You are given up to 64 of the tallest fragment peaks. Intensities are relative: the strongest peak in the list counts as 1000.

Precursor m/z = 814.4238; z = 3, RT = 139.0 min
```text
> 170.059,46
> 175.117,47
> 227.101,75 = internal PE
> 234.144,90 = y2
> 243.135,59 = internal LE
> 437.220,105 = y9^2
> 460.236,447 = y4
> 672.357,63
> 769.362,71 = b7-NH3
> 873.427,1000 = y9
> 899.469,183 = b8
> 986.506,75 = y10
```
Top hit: IC[+57.0215]DGILNLLESNLIPSAASPESK
Probability correct: 60%
Runners-up: none
Precursor neutral mass: 2440.250 Da

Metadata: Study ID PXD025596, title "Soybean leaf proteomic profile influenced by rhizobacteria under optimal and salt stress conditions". Organism of origin: Glycine max. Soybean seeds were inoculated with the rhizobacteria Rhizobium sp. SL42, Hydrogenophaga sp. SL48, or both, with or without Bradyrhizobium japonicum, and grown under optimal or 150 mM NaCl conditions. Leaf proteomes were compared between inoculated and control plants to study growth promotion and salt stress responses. The sample: material: leaf; setting: growth chamber, vermiculite; time: 28 days after planting. Proteins were proteolysed with trypsin. The instrument used was Q Exactive HF.